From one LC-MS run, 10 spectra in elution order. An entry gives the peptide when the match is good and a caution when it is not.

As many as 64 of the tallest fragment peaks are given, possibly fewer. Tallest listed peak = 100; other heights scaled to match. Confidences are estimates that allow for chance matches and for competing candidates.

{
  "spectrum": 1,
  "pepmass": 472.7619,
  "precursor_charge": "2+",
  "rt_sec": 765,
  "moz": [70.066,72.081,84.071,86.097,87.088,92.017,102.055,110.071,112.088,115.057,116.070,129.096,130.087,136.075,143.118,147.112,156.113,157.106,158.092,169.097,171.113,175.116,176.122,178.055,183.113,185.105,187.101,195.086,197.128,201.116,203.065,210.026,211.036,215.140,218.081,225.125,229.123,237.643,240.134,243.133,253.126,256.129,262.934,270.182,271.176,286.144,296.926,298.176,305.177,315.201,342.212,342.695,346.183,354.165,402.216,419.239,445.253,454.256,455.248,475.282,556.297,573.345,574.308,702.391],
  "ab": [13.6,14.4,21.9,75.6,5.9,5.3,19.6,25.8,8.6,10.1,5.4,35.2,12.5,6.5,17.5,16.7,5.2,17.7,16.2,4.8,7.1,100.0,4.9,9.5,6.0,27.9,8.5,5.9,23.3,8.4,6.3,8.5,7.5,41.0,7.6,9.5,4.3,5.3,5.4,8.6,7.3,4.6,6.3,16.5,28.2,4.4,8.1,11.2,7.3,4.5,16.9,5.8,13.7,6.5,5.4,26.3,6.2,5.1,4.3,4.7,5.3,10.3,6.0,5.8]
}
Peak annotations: no assignments
Leading candidate: no reliable match

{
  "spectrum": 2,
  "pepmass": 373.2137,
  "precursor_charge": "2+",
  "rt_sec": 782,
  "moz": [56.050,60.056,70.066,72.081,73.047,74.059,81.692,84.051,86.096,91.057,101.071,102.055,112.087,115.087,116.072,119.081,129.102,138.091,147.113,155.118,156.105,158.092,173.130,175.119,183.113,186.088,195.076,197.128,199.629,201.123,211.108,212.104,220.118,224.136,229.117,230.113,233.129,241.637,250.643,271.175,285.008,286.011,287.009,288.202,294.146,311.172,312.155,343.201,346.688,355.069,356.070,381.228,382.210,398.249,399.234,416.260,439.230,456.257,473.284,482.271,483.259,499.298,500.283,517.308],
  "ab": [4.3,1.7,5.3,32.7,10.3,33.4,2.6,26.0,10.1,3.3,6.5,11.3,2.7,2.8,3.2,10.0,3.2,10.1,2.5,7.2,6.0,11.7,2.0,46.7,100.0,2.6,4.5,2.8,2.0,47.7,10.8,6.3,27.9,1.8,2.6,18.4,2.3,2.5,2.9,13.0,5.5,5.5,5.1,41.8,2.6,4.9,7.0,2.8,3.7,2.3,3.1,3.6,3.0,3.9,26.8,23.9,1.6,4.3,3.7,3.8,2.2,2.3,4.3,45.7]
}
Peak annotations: no assignments
Leading candidate: no peptide assigned

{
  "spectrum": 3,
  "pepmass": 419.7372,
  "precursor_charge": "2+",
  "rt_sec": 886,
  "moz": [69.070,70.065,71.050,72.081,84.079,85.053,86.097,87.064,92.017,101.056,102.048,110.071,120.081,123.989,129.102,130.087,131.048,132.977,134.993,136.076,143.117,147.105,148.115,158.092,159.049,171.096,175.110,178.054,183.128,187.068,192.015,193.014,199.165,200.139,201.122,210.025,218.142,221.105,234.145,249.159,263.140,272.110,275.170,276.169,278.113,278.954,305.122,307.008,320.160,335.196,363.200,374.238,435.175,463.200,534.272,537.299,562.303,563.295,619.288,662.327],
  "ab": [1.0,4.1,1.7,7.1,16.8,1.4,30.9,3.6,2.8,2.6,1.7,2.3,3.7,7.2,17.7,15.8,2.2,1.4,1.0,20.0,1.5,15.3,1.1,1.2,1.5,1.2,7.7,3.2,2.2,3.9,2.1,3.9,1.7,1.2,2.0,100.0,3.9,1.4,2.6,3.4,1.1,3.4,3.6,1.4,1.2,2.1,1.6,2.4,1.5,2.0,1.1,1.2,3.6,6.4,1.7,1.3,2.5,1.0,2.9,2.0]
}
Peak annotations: no assignments
Leading candidate: unidentified

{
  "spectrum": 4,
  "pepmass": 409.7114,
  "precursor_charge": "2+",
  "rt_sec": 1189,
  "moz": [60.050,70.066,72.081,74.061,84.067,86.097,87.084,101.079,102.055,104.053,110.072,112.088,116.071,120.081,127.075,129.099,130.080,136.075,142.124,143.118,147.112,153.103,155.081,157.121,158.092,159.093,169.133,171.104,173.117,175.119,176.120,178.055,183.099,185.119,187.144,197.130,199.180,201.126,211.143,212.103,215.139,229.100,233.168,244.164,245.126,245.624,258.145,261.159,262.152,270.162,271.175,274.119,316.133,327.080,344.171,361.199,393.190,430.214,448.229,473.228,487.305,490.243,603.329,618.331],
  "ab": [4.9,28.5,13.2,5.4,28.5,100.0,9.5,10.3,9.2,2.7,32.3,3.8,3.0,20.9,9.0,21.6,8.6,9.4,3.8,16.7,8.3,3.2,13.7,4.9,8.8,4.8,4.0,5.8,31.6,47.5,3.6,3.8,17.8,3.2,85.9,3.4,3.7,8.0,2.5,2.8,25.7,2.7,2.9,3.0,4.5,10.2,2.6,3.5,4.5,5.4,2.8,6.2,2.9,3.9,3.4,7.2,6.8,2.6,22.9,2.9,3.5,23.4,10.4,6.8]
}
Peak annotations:
175.119 y1 +R
361.199 y2 +W
448.229 y3 +S
618.331 y5 +GL
158.092 y1-NH3
344.171 y2-NH3
430.214 y3-H2O
102.055 a1
258.145 internal GLS
86.097 imm L/I
112.088 imm R-NH3
159.093 imm W
176.120 y1 isotope
Leading candidate: EAGLSWR - toss-up

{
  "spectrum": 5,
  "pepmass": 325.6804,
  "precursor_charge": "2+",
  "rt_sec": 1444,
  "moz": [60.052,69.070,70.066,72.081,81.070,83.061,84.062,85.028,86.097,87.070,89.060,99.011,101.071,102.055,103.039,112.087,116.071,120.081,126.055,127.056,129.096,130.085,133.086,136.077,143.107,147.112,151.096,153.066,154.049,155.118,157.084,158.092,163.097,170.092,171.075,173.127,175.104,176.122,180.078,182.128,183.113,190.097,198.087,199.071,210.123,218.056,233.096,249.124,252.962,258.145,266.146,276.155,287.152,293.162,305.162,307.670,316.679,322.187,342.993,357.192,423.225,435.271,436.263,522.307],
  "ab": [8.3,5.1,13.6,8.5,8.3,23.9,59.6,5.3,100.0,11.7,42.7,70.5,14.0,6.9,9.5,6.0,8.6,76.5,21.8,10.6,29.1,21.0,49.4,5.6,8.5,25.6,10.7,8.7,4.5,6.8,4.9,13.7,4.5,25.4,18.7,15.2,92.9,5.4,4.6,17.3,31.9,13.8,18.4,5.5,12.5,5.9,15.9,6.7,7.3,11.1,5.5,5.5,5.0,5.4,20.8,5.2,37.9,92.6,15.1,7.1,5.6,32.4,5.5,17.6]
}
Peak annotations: no assignments
Leading candidate: no peptide assigned

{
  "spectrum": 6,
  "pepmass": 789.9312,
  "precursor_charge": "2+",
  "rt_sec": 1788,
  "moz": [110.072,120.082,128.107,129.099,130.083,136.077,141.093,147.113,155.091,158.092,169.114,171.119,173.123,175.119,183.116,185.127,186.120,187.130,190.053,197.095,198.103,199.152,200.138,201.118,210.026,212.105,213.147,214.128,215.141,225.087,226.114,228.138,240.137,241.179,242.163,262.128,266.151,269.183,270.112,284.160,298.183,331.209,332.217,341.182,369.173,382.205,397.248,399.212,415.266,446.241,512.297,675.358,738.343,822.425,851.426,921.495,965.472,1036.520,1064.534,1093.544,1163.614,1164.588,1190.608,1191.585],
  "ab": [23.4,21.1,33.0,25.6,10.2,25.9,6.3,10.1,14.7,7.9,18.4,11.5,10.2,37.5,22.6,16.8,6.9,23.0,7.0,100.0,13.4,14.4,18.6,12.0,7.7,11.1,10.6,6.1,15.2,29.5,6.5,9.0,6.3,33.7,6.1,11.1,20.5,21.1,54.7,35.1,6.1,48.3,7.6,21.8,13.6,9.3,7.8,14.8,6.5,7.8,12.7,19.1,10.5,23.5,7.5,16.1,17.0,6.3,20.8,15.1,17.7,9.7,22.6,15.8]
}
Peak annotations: no assignments
Leading candidate: no peptide assigned
Some peaks fit a peptide that may have been co-isolated: VTTIVVNIYEDGVR (2+, m/z 789.43): y1 175.119, y3 331.209, y6 738.343, y7 851.426, y8 965.472, y9 1064.534

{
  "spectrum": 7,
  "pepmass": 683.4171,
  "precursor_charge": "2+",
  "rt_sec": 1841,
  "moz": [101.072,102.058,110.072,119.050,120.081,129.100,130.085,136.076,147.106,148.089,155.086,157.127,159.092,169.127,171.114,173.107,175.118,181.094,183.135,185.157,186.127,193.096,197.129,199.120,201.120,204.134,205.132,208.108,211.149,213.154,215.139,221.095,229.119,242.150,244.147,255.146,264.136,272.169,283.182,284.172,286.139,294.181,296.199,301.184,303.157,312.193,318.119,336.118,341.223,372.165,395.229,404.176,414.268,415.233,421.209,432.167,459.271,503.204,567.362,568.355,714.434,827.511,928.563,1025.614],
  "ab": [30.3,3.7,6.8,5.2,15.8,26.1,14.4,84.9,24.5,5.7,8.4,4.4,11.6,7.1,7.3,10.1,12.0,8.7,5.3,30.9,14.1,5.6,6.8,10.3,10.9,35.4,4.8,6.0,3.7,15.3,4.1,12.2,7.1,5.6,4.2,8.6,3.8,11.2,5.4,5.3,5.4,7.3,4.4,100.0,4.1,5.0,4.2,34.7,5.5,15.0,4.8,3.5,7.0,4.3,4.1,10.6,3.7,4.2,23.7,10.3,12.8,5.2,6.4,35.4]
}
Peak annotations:
175.118 y1 +R
272.169 y2 +P
567.362 y5 +PVV
714.434 y6 +F
827.511 y7 +I
414.268 y7²⁺
928.563 y8 +T
1025.614 y9 +P
341.223 b3 +VLQ
255.146 y2-NH3
101.072 imm Q
120.081 imm F
Leading candidate: VLQPTIFPVVPR - very likely
Elemental formula: C66H108N16O15

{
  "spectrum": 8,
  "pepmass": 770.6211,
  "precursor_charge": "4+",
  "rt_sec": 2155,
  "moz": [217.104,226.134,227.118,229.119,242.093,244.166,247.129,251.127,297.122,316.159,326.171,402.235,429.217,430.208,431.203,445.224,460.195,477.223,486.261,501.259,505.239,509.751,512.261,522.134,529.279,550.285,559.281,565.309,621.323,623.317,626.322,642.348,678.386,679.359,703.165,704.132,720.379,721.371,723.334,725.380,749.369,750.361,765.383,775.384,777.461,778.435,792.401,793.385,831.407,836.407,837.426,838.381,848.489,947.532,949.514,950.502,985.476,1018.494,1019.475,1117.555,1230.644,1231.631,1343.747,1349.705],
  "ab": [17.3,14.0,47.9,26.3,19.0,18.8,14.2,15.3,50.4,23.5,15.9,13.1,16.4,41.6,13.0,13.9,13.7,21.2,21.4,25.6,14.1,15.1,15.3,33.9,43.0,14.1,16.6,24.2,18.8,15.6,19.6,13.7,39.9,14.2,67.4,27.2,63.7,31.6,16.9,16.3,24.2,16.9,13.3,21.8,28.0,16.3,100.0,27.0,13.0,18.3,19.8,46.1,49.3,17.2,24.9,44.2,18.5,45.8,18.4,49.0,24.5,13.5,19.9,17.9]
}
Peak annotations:
244.166 y2 +PK
486.261 y5 +AGN
623.317 y6 +H
720.379 y7 +P
836.407 y21³⁺
831.407 y8-NH3
749.369 b14-H2O²⁺
Leading candidate: TVLDSGISELMTHMWFVM(+15.99)HQPHAGNPK - long shot; or TVLDSGISELMTHM(+15.99)WFVMHQPHAGNPK - long shot; or TVLDSGISELM(+15.99)THMWFVMHQPHAGNPK - long shot
The fragments leave the site open.

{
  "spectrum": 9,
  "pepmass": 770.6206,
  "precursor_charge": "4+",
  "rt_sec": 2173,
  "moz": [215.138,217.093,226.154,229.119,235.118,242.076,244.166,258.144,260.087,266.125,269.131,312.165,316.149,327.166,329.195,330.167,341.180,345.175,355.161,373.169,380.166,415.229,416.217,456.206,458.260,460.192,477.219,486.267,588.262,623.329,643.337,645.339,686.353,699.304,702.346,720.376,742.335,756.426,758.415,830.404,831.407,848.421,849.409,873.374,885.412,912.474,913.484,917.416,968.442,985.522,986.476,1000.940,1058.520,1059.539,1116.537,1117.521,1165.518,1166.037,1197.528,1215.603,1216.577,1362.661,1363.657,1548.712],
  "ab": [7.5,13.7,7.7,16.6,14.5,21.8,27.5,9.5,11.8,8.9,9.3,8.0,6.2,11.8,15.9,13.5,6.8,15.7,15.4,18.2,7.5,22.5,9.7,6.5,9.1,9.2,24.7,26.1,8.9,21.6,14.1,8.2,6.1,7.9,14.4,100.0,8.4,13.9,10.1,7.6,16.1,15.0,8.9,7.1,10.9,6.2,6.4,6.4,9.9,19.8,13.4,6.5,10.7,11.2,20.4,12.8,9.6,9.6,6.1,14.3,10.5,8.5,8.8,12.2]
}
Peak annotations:
244.166 y2 +PK
415.229 y4 +GN
486.267 y5 +A
623.329 y6 +H
312.165 y6²⁺
720.376 y7 +P
1116.537 y10 +MHQ
1215.603 y11 +V
1362.661 y12 +F
226.154 y2-H2O
341.180 y3-NH3
831.407 y8-NH3
242.076 internal DSG-H2O
258.144 internal SGI
260.087 internal DSG
266.125 internal HAG
316.149 internal LDS
330.167 internal ISE
345.175 internal SGIS
373.169 internal LDSG
380.166 internal HAGN
477.219 internal PHAGN
1363.657 y12 isotope
Leading candidate: TVLDSGISELM(+15.99)THMWFVMHQPHAGNPK - toss-up; or TVLDSGISELMTHM(+15.99)WFVMHQPHAGNPK - toss-up
The fragments leave the site open.

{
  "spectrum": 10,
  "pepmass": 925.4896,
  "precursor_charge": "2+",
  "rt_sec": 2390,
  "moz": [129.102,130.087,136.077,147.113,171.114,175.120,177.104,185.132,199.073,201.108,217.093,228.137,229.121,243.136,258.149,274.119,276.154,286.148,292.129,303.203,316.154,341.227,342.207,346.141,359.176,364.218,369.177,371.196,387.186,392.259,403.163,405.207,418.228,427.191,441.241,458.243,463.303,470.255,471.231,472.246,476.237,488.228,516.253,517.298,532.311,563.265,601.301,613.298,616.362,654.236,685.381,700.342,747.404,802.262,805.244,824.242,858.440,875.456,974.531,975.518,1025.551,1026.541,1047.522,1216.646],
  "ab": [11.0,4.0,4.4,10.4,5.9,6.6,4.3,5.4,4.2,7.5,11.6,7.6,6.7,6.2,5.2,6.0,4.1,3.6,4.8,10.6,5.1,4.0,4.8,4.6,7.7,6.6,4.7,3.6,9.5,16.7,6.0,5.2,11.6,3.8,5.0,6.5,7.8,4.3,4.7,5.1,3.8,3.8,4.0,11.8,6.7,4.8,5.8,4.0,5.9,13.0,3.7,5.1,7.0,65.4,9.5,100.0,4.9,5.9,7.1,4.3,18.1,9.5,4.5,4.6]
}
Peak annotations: no assignments
Leading candidate: no reliable match
Some peaks fit a peptide that may have been co-isolated: LGFSEVELVQMVVDGVK (2+, m/z 924.99): y1 147.113, b2 171.114, y3 303.203, y4 418.228, y5 517.298, y6 616.362, y7 747.404, b8 875.456, y9 974.531

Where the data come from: The biological material was derived from Mus musculus. Conditions of this sample: strain: C57BL/6J; material: retina; extract: global proteome (no glycan enrichment). Peptides were generated by digestion with trypsin. The instrument in this experiment was LTQ Orbitrap Velos.